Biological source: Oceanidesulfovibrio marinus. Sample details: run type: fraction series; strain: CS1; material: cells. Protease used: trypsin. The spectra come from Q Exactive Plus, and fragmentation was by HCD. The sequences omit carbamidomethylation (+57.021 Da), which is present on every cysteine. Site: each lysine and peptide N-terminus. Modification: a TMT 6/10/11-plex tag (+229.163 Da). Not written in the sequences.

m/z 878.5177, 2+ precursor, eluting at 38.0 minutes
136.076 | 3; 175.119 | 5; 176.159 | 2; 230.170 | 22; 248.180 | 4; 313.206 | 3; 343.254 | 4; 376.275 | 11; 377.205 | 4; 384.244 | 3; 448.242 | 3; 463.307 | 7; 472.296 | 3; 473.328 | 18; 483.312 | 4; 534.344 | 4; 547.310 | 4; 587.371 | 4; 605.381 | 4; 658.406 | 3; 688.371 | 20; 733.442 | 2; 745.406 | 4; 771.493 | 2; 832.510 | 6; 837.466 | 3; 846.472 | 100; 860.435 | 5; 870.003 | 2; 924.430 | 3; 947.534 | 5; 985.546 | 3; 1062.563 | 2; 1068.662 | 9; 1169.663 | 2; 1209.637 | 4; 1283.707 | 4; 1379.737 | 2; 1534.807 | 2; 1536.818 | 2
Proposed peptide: LETDPTVLANPK
P(correct): 99%
Mods: only the fixed ones; Precursor mass error: +1.4 ppm; Explained intensity: 36%; Bond coverage: 8 of 11; Residues whose order the peaks leave open: T3-D4, P5-V7
Peak assignments:
136.076 | 3 (unknown); 175.119 | 5 (unknown); 176.159 | 2 (unknown); 230.170 | 22 (intact tag); 248.180 | 4 (unknown); 313.206 | 3 (unknown); 343.254 | 4 (b(1)); 376.275 | 11 (y(1)); 377.205 | 4 (unknown); 384.244 | 3 (unknown); 448.242 | 3 (unknown); 463.307 | 7 (unknown); 472.296 | 3 (b(2)); 473.328 | 18 (y(2)); 483.312 | 4 (unknown); 534.344 | 4 (unknown); 547.310 | 4 (unknown); 587.371 | 4 (y(3)); 605.381 | 4 (unknown); 658.406 | 3 (y(4)); 688.371 | 20 (b(4)); 733.442 | 2 (unknown); 745.406 | 4 (unknown); 771.493 | 2 (y(5)); 832.510 | 6 (unknown); 837.466 | 3 (unknown); 846.472 | 100 (unknown); 860.435 | 5 (unknown); 870.003 | 2 (prec-NH3^2+); 924.430 | 3 (unknown); 947.534 | 5 (unknown); 985.546 | 3 (b(7)); 1062.563 | 2 (unknown); 1068.662 | 9 (y(8)); 1169.663 | 2 (b(9)); 1209.637 | 4 (unknown); 1283.707 | 4 (b(10)); 1379.737 | 2 (unknown); 1534.807 | 2 (unknown); 1536.818 | 2 (unknown)